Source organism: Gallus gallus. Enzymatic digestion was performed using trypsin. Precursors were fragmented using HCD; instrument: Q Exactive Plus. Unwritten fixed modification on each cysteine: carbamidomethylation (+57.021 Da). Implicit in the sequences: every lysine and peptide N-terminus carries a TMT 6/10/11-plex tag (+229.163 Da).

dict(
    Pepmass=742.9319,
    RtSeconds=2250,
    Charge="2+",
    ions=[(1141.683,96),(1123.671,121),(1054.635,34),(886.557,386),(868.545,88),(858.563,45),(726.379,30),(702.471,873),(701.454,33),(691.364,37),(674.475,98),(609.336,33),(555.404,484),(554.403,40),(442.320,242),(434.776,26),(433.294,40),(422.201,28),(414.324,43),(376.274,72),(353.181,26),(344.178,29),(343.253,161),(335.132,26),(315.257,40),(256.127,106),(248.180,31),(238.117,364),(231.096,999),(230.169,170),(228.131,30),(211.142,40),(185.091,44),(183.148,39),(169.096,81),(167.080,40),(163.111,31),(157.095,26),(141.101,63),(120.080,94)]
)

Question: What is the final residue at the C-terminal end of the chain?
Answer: D, that is, aspartate.

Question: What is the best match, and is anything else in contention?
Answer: LVLFPSPASLPD
P(correct): 99%
Runners-up: none close

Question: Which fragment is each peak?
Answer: imm F (120.080) | int(PA-CO) (141.101) | int(PS-CO) (157.095) | int(PS-H2O) (167.080) | int(PA) (169.096) | int(LP-CO) (183.148) | int(PS) (185.091) | int(LP) (211.142) | tag ion (230.169) | y2 (231.096) | int(SPA-H2O) (238.117) | int(SPA) (256.127) | a1 (315.257) | b1 (343.253) | y3 (344.178) | int(PSPA) (353.181) | a2 (414.324) | b2 (442.320) | b3 (555.404) | a4 (674.475) | b4 (702.471) | a6 (858.563) | b6-H2O (868.545) | b6 (886.557) | b8 (1054.635) | b9-H2O (1123.671) | b9 (1141.683)

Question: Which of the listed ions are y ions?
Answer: y2 and y3.

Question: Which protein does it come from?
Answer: Interferon regulatory factor 3 (IRF3, Q90643), residues 323 to 334 (not unique: other genes encoding it, 2).

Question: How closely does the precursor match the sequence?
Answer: The m/z calculates to 742.9317, so the error is +0.2 ppm.